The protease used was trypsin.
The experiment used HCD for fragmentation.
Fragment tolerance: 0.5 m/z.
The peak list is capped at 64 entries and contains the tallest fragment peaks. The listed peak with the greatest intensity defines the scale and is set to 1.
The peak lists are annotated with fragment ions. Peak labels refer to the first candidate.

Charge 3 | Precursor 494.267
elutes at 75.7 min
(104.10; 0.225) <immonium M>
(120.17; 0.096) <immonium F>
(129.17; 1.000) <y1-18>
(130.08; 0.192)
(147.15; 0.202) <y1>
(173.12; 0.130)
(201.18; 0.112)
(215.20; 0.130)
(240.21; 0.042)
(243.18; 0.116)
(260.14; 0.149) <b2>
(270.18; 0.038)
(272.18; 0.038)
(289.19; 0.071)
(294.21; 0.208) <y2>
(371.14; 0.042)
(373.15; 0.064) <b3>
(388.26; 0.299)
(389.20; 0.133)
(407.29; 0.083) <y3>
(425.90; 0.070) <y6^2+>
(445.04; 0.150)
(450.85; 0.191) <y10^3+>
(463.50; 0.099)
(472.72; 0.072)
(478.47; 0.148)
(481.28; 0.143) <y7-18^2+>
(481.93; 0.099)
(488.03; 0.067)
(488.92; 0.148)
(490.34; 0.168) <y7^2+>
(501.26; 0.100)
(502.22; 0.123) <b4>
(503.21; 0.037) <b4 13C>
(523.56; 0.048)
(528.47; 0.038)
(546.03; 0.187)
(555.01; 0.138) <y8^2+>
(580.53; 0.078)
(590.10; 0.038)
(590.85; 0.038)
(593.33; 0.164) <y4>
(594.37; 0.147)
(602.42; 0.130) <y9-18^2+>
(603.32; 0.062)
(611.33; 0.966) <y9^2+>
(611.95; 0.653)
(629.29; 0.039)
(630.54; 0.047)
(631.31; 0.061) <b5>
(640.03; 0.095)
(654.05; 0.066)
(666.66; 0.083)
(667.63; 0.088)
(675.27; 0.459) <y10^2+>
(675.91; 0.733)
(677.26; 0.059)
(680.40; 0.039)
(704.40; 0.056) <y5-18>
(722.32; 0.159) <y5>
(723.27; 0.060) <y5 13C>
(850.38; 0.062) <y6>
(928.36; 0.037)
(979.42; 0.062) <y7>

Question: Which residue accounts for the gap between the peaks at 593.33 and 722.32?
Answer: Observed difference: 128.99. Matching residue: glutamate (E). Residue mass: 129.04.

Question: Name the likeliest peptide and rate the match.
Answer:
1) MKLEEKEWLFK: 0.99

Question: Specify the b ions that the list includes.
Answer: b2, b3, b4 and b5.

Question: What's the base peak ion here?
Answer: You are looking at y1-18 at m/z 129.17, which corresponds to the last residue (K), charge 1+ after loss of water.

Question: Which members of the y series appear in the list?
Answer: y1, y2, y3, y4, y5, y6, y7, y8, y9 and y10.